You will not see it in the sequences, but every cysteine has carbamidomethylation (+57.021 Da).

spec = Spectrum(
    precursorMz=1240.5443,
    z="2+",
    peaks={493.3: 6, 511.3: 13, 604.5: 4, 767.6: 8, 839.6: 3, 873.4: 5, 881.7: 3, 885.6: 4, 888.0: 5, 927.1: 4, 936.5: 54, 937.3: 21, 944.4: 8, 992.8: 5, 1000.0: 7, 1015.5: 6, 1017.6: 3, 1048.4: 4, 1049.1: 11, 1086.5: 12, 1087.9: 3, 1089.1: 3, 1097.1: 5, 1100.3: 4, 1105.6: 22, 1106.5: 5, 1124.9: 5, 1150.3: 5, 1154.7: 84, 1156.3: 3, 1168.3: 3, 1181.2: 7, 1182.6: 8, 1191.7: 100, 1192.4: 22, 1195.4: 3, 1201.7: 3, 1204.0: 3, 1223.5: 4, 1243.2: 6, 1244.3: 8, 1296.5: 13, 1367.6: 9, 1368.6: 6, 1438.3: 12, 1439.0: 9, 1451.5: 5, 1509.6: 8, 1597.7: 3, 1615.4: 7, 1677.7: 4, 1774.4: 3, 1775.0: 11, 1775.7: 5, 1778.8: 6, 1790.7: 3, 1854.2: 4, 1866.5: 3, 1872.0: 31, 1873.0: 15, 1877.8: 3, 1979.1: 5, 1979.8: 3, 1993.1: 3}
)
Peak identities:
1191.7 prec-H3PO4++
1154.7 y23++
936.5 y19++
1872.0 y19
1105.6 y23-H3PO4++
1873.0 y19 13C
1296.5 y12
511.3 b6-H3PO4
1086.5 b13-H3PO4
1775.0 y18
1439.0 y14
1367.6 y13
767.6 y7
944.4 b11-H3PO4
1778.8 b19-H3PO4
1015.5 b12-H3PO4
1368.6 y13 13C
1979.1 b21-H3PO4
873.4 b10-H3PO4
888.0 y18++
1048.4 y21++
1677.7 y17
604.5 y6
1223.5 b14-H2O
839.6 y17++
Match: TAPDGS[Phospho]PPPAAAAGDEDIYSIDAAK
Estimated probability: 0.98
Mods: phosphorylation on S6 | Formula: C103H159N26O43P | Calculated mass: 2479.0792 Da | Error: -2.1 ppm | Bonds covered: 10 of 24 | Measured neutral mass: 2479.074 Da | Residues whose order the peaks leave open: T1-A2, P3-D4, G5-S6, P9-A11, G14-I18, S20-K25

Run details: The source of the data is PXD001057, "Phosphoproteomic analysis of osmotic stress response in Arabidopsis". Sampled organism(s): Arabidopsis thaliana. Conditions of this sample: strain: Columbia-0; genotype: wild type; time: 10 d growth, 5 min treatment; medium: modified Murashige and Skoog liquid medium with 1% sucrose; extract: soluble fraction, phosphopeptides enriched by TiO2; fraction: SCX fraction 3. Which instrument? LTQ Orbitrap. Fragment masses are of low resolution, good to about 0.5 m/z.